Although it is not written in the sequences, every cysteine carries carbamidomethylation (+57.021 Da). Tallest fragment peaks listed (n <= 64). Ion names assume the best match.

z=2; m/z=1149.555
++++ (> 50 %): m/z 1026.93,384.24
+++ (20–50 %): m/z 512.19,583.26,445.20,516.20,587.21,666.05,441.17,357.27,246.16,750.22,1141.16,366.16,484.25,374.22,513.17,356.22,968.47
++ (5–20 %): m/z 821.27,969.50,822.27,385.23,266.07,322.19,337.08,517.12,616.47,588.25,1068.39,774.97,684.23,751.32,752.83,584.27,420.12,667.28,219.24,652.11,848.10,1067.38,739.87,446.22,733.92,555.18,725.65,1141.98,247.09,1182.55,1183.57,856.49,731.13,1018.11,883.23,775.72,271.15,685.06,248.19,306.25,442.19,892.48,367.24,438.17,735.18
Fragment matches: 246.16 -> y2, 374.22 -> y3, 445.20 -> y4, 516.20 -> y5, 587.21 -> y6, 750.22 -> y7, 821.27 -> y8, 968.47 -> y9, 1182.55 -> y11, 247.09 -> b2, 384.24 -> b3, 441.17 -> b4, 512.19 -> b5, 583.26 -> b6, 684.23 -> b7, 666.05 -> b13²⁺, 774.97 -> b15²⁺, 856.49 -> b16²⁺, 366.16 -> b3-H2O, 484.25 -> a5, 555.18 -> a6, 356.22 -> a3 or y3-H2O, 1026.93 -> y20²⁺ or b20²⁺, 367.24 -> b3-H2O 13C, 385.23 -> b3 13C, 442.19 -> b4 13C, 446.22 -> y4 13C, 517.12 -> y5 13C, 584.27 -> b6 13C, 588.25 -> y6 13C, 685.06 -> b7 13C, 751.32 -> y7 13C
Possible sequences:
  FVHGAATSCNADVFAYAAAQVK (99%)
Modifications: only the fixed ones | Explained intensity: 66% | Cleavages seen: 15 of 21 | Protein's organism: Bacillus subtilis | Measured neutral mass: 2297.095 Da | Stretches of unproven order: F1-V2, S8-A11, D12-V13, V21-K22

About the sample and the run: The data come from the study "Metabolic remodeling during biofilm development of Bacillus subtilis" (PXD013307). Species sampled: Bacillus subtilis subsp. subtilis NCIB 3610 = ATCC 6051 = DSM 10. Recorded for this sample: strain: NCIB 3610; material: pellicle biofilm cells; time: 28 h. Cleavage enzyme: trypsin. Fragmentation method: HCD. Low-resolution MS/MS; allow 0.5 m/z on fragment masses.